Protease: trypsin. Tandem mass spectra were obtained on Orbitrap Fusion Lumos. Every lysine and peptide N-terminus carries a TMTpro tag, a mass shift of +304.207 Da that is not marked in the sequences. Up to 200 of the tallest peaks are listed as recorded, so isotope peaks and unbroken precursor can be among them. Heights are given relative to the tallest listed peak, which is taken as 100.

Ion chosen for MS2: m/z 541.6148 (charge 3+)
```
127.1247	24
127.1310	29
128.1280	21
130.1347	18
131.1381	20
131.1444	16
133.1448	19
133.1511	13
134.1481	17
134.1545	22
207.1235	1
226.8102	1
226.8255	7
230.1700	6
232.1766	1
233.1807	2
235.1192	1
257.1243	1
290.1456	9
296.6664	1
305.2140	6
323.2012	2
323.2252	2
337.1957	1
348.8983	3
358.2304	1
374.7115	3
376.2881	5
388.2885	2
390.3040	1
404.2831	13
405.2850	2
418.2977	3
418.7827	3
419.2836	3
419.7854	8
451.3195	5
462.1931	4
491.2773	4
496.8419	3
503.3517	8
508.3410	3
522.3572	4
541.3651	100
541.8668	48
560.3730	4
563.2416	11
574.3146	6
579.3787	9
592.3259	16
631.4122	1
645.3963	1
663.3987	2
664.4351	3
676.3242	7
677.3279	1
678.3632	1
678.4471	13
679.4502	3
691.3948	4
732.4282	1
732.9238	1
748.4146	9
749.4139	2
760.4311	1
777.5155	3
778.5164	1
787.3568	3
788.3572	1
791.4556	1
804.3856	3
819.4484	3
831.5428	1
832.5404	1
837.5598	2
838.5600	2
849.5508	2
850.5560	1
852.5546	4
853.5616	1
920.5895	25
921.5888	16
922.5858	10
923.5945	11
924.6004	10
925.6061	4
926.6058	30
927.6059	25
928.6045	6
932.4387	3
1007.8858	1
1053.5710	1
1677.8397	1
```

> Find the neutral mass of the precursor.
Neutral mass: 1621.823 Da; formula: (m/z − 1.00728) × 3.

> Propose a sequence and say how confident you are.
GETVGAQLTGDDR
Conf.: very high
Also possible: none

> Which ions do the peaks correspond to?
290.1456 is y(2); 462.1931 is y(4); 563.2416 is y(5); 676.3242 is y(6); 804.3856 is y(7); 932.4387 is y(9); 491.2773 is b(2); 592.3259 is b(3); 691.3948 is b(4); 748.4146 is b(5); 819.4484 is b(6); 787.3568 is y(7)-NH3; 574.3146 is b(3)-H2O; 663.3987 is a(4); 791.4556 is a(6); 257.1243 is internal GAQ; 305.2140 is intact tag; 127.1247 is reporter; 127.1310 is reporter; 128.1280 is reporter; 130.1347 is reporter; 131.1381 is reporter; 131.1444 is reporter; 133.1448 is reporter; 133.1511 is reporter; 134.1481 is reporter; 134.1545 is reporter; 677.3279 is y(6) isotope; 749.4139 is b(5) isotope; 788.3572 is y(7)-NH3 isotope

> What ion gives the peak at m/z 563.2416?
The ion y(5) accounts for m/z 563.2416: the last 5 residues (TGDDR), charge 1+.